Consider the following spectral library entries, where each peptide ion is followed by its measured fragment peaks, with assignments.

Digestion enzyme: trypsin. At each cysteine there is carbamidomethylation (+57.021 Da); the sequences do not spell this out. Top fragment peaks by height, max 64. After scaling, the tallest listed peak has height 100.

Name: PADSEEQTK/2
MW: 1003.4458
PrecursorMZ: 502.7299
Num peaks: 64
87.044 3
87.051 3
89.063 55
89.089 4
131.071 4
133.086 69
133.099 7
141.100 9 a2
169.097 6 b2
175.096 5
177.111 34
177.131 2
217.070 4
221.138 12
233.101 9
235.078 5
235.111 4
239.148 3
248.161 3 y2
265.165 7
283.178 3
284.125 9 b3
291.033 4
291.047 11
309.186 5
327.201 3
353.218 3
355.095 4
355.119 2
358.213 3 y3-H2O
359.195 3 y3-NH3
371.151 2 b4
371.232 4
373.111 4
376.213 5 y3
385.134 2
397.250 2
415.257 6
459.281 8
461.147 2
470.212 2
485.289 5
487.253 5 y4-H2O
505.264 5 y4
616.303 2 y5-H2O
629.263 3
634.294 4 y5
660.234 2
721.324 8
721.347 11 y6
818.362 4 y7-H2O
836.328 5
836.350 20
836.376 16 y7
837.398 6
858.347 3 b8
890.388 2 y8-NH3
907.354 3
907.389 29 y8
907.424 18
908.376 4
969.384 2
986.429 3
1004.456 100 precursor
Certainty: 0.99